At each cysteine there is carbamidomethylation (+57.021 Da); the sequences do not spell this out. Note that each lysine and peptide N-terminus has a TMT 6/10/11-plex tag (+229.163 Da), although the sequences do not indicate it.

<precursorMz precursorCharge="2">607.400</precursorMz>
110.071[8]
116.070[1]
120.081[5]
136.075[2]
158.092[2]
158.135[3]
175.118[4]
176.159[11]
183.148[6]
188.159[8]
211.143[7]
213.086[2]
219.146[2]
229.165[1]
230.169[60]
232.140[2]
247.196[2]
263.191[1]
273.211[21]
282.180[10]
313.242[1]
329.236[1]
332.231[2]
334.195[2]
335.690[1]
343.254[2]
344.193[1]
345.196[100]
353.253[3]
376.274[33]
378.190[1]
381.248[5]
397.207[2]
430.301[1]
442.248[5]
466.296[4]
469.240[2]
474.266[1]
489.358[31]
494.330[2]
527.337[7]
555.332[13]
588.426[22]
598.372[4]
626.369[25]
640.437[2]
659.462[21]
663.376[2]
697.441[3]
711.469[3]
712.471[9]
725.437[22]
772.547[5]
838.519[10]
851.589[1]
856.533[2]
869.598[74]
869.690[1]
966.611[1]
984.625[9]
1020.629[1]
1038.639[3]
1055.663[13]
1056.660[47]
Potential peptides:
1. DPLAVLK (confidence 99%)
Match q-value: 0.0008
Protein match: Small ribosomal subunit protein mS39 (NEMVEDRAFT_v1g212337, A7SHG0)
Position in protein: 54-60
Organism: Nematostella vectensis
Fragment ions: 183.148 int. PL-CO; 211.143 int. PL; 230.169 whole tag; 282.180 int. PLA; 345.196 b1+; 376.274 y1+; 381.248 int. PLAV; 442.248 b2+; 489.358 y2+; 494.330 int. PLAVL; 527.337 a3+; 555.332 b3+; 588.426 y3+; 598.372 a4+; 626.369 b4+; 659.462 y4+; 697.441 a5+; 725.437 b5+; 772.547 y5+; 838.519 b6+; 869.598 y6+

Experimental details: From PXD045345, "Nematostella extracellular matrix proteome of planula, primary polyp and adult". Sample origin: Nematostella vectensis. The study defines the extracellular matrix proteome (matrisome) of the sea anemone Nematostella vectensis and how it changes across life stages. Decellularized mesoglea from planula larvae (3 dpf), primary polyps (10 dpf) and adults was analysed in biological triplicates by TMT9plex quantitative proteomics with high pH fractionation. Experimental condition: material: decellularized mesoglea (extracellular matrix). The peptides result from digestion with trypsin. The peptides were measured on Q Exactive.